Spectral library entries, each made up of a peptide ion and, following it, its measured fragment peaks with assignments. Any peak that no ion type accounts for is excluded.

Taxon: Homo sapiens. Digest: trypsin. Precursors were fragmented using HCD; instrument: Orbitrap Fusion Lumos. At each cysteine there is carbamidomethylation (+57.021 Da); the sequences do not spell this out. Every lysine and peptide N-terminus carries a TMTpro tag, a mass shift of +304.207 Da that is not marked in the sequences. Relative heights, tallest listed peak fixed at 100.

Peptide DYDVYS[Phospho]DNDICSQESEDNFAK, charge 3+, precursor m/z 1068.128
216.097;9 "internal SQ"
305.213;10 "whole tag"
376.128;12 "internal CSQ"
420.240;17 "b1"
451.319;77 "y1"
505.170;9 "internal CSQE"
522.356;94 "y2"
583.303;10 "b2"
669.424;38 "y3"
698.330;81 "b3"
783.466;32 "y4"
797.398;100 "b4"
898.493;35 "y5"
960.461;34 "b5"
1027.535;19 "y6"
1029.482;14 "b6-H3PO4"
1114.567;53 "y7"
1144.508;20 "b7-H3PO4"
1225.599;9 "y8-H2O"
1243.609;23 "y8"
1258.551;12 "b8-H3PO4"
1373.579;64 "b9-H3PO4"
1458.688;17 "y10"
1471.554;13 "b9"
1486.662;48 "b10-H3PO4"
1618.719;16 "y11"
1646.691;13 "b11-H3PO4"
Match probability: 99%

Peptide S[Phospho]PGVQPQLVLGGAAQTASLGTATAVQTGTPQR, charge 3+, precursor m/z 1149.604
175.118;7 "y1"
226.118;24 "internal QP"
339.202;17 "internal PQL"
400.229;33 "y3"
438.270;11 "internal PQLV"
472.212;7 "b1"
501.276;10 "y4"
558.298;13 "y5"
627.377;11 "b4-H3PO4"
659.345;17 "y6"
725.354;40 "b4"
755.436;46 "b5-H3PO4"
787.403;27 "y7"
853.412;100 "b5"
886.471;24 "y8"
957.508;19 "y9"
1058.556;41 "y10"
1078.523;11 "b7"
1093.629;11 "b8-H3PO4"
1129.592;28 "y11"
1191.606;15 "b8"
1192.699;20 "b9-H3PO4"
1230.640;26 "y12"
1269.649;11 "y13-H2O"
1287.661;99 "y13"
1290.674;27 "b9"
1305.781;12 "b10-H3PO4"
1400.745;18 "y14"
1403.759;17 "b10"
1487.776;32 "y15"
1558.813;21 "y16"
1588.839;8 "b13"
1659.864;23 "b14"
1787.924;11 "b15"
Match probability: 99%